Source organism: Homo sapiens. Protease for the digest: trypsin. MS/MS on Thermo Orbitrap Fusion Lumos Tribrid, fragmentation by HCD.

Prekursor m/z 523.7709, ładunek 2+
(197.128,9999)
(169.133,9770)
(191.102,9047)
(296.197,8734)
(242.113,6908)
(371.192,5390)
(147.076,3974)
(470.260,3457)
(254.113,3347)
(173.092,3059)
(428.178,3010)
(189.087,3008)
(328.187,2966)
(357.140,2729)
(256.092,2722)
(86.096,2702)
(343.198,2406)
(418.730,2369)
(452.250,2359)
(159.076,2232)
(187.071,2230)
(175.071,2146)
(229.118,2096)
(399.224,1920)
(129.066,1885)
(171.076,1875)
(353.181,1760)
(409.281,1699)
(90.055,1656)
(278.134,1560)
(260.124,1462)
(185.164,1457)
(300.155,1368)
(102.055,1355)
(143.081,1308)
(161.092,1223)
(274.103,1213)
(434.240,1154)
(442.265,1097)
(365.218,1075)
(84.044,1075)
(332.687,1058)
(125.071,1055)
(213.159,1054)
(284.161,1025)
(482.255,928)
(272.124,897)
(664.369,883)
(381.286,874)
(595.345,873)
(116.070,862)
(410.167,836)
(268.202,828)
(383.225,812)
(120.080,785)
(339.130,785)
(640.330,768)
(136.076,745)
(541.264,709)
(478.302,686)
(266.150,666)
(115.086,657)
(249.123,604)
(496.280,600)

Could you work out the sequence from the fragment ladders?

A precursor at m/z 523.7709 with charge 2+ means a neutral mass of 1045.527 Da.

y ions: C-terminus first, starting mass water plus a proton (19.018):
y1 90.055: +71.037 = A
y2 191.102: +101.047 = T
y3 278.134: +87.032 = S
Final y -> MH+: 768.40 = a gap (residues unknown)

From the N-terminus, the b series, with one proton (1.007) as its origin:
b2 175.071: +174.064 = tentatively S + S
b3 272.124: +97.053 = P
b4 371.192: +99.068 = V
b5 470.260: +99.068 = V

From b 470.260, y 278.134 and the neutral mass: 299.15 = perhaps L/I + W (order unknown)

These steps get as far as (174.064 Da)PVV(299.15 Da)STA, leaving the gaps open.

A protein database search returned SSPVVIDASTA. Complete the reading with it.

- SS: calculated 174.064, observed 174.064
- IDA: calculated 299.148, observed 299.15
Peptide mass: 1045.529 Da (calculated).

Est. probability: 0.99
Interpreted peaks:
ion	m/z
y1	90.055
y2	191.102
y3	278.134
b2	175.071
b3	272.124
b4	371.192
b5	470.260
y2-H2O	173.092
y3-H2O	260.124
b3-H2O	254.113
b4-H2O	353.181
b5-H2O	452.250
a2	147.076
a4	343.198
a5	442.265
int(DAS-H2O)	256.092
int(SPV-H2O)	266.150
int(DAS)	274.103
int(SPV)	284.161
int(PVV)	296.197
int(IDA)	300.155
int(VID)	328.187
int(SPVV)	383.225
int(VIDA)	399.224
int(PVVI)	409.281
int(PVVIDA)	595.345
immonium L/I	86.096